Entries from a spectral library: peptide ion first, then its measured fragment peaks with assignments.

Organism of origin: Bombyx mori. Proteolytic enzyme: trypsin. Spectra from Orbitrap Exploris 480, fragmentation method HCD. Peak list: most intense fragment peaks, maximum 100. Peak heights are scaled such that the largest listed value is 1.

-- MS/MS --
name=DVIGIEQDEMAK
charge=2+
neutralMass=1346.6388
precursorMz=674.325
m/z intensidade atribuição
142.086 0.03
143.118 0.09 IG-CO internal
147.113 0.19 y1
169.097 0.04
171.114 0.11 IG internal
173.129 0.03
175.119 0.12
185.164 0.03
187.074 0.03
187.108 1.00 a2
195.077 0.06
197.128 0.04
201.122 0.03 y2-NH3
208.098 0.05
214.156 0.03
215.077 0.03
215.103 0.68 b2
215.139 0.03 IE-CO internal
218.151 0.12 y2
225.124 0.15 IE-H2O internal
228.292 0.03
230.150 0.02
235.145 0.06
240.099 0.04 EQ-H2O internal
241.083 0.03
242.150 0.21
243.134 0.04 IE internal
244.094 0.03 QD internal
245.077 0.06 DE internal
258.110 0.05 EQ internal
262.085 0.03
262.140 0.12
263.139 0.09
272.172 0.03
286.141 0.06
298.177 0.10
300.156 0.04 GIE internal
301.188 0.04
328.186 0.10 b3
349.191 0.11 y3
355.125 0.07 EQD-H2O internal
356.112 0.03
357.213 0.04 a4
358.256 0.03
361.208 0.05
370.217 0.02
371.195 0.06 IEQ internal
373.136 0.06 EQD internal
375.171 0.04
376.119 0.04 DEM internal
385.207 0.21 b4
460.224 0.04 y4-H2O
474.294 0.06
478.232 0.15 y4
484.168 0.07
502.179 0.05 EQDE internal
504.181 0.03
557.215 0.02
557.323 0.04
577.306 0.02
593.262 0.15 y5
608.796 0.03
615.249 0.05
621.330 0.02
633.241 0.04
633.852 0.03
656.371 0.03
671.376 0.03
672.285 0.03
703.315 0.04 y6-H2O
704.288 0.07 y6-NH3
721.317 0.15 y6
727.320 0.03
735.371 0.11
744.288 0.02
755.404 0.04 b7
784.461 0.05
803.331 0.03
832.352 0.08 y7-H2O
833.344 0.03 y7-NH3
836.533 0.04
848.457 0.06
850.363 0.49 y7
913.499 0.04
963.444 0.17 y8
977.497 0.08
1002.462 0.03 y9-H2O
1003.431 0.02 y9-NH3
1004.562 0.03
1005.548 0.03
1006.500 0.03
1020.469 0.88 y9
1042.543 0.19
1088.539 0.04
1106.539 0.14
1133.551 0.18 y10
1134.571 0.07
1153.586 0.05
1217.581 0.03
1218.615 0.03
Confidence in the match: very strong